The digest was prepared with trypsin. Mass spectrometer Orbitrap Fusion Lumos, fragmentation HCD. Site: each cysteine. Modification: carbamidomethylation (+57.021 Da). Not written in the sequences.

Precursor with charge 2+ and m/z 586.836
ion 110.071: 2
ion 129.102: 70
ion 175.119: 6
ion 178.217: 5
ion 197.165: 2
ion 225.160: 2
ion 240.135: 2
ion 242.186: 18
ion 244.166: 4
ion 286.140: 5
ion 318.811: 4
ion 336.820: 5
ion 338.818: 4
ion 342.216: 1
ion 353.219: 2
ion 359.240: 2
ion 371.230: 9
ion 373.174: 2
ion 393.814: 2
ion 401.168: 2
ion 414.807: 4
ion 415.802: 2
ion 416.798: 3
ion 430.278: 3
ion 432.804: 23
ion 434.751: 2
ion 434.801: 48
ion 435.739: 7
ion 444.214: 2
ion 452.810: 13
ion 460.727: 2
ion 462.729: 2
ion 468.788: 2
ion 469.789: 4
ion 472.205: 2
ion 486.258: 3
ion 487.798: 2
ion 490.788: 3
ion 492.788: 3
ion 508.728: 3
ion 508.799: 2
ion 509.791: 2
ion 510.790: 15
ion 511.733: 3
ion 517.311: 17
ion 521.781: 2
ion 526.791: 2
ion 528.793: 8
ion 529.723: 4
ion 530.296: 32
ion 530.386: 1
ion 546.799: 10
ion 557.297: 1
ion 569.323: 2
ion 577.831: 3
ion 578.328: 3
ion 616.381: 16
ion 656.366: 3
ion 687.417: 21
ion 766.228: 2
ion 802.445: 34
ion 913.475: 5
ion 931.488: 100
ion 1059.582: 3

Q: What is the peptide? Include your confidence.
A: LKEDAVSAALR
Chance of being right: 99%

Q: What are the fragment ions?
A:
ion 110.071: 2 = none
ion 129.102: 70 = none
ion 175.119: 6 = y1
ion 178.217: 5 = none
ion 197.165: 2 = none
ion 225.160: 2 = b2-NH3
ion 240.135: 2 = none
ion 242.186: 18 = b2
ion 244.166: 4 = none
ion 286.140: 5 = DAV internal
ion 318.811: 4 = none
ion 336.820: 5 = none
ion 338.818: 4 = none
ion 342.216: 1 = y3-NH3
ion 353.219: 2 = b3-H2O
ion 359.240: 2 = y3
ion 371.230: 9 = b3
ion 373.174: 2 = KED internal
ion 393.814: 2 = none
ion 401.168: 2 = none
ion 414.807: 4 = none
ion 415.802: 2 = none
ion 416.798: 3 = none
ion 430.278: 3 = y4
ion 432.804: 23 = none
ion 434.751: 2 = none
ion 434.801: 48 = none
ion 435.739: 7 = none
ion 444.214: 2 = KEDA internal
ion 452.810: 13 = none
ion 460.727: 2 = none
ion 462.729: 2 = none
ion 468.788: 2 = none
ion 469.789: 4 = none
ion 472.205: 2 = none
ion 486.258: 3 = b4
ion 487.798: 2 = none
ion 490.788: 3 = none
ion 492.788: 3 = none
ion 508.728: 3 = none
ion 508.799: 2 = none
ion 509.791: 2 = none
ion 510.790: 15 = none
ion 511.733: 3 = none
ion 517.311: 17 = y5
ion 521.781: 2 = y10-NH3^2
ion 526.791: 2 = none
ion 528.793: 8 = none
ion 529.723: 4 = none
ion 530.296: 32 = y10^2
ion 530.386: 1 = none
ion 546.799: 10 = none
ion 557.297: 1 = b5
ion 569.323: 2 = none
ion 577.831: 3 = p-H2O^2
ion 578.328: 3 = p-NH3^2
ion 616.381: 16 = y6
ion 656.366: 3 = b6
ion 687.417: 21 = y7
ion 766.228: 2 = none
ion 802.445: 34 = y8
ion 913.475: 5 = y9-H2O
ion 931.488: 100 = y9
ion 1059.582: 3 = y10

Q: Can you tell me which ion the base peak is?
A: m/z 931.488 is assigned as y9, that is, the last 9 residues (EDAVSAALR), charge 1+.